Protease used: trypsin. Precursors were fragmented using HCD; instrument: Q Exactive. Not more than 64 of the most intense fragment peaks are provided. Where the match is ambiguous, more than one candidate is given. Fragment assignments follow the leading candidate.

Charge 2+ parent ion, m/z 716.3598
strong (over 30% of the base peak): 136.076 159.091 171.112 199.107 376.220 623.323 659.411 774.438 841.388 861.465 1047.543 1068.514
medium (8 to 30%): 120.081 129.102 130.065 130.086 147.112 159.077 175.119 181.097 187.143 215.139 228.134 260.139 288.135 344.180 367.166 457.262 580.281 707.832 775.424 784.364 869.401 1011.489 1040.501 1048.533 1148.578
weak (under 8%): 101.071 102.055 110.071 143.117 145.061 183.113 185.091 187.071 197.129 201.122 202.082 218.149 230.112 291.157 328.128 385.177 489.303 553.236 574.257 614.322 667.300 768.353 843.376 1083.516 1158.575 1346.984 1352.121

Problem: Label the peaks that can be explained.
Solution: 129.102 is y1-H2O, 130.086 is y1-NH3, 143.117 is internal GL-CO, 147.112 is y1, 159.077 is a2, 159.091 is imm(W), 171.112 is internal GL, 181.097 is internal PT-H2O, 187.071 is b2, 199.107 is internal PT, 201.122 is y2-NH3, 218.149 is y2, 230.112 is internal SAA, 260.139 is internal TW-CO, 288.135 is internal TW, 367.166 is b4-H2O, 376.220 is y4, 385.177 is b4, 489.303 is y5, 553.236 is b5-H2O, 614.322 is y12-H2O²⁺, 623.323 is y12²⁺, 659.411 is y7, 707.832 is p-NH3²⁺, 774.438 is y8, 861.465 is y9, 1047.543 is y10, 1148.578 is y11

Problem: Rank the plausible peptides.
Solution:
- ADPTWSN[Deamidated]GLISAAK	0.99

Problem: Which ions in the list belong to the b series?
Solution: b2 and b4.

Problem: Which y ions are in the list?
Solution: y1, y2, y4, y5, y7, y8, y9, y10, y11 and y12.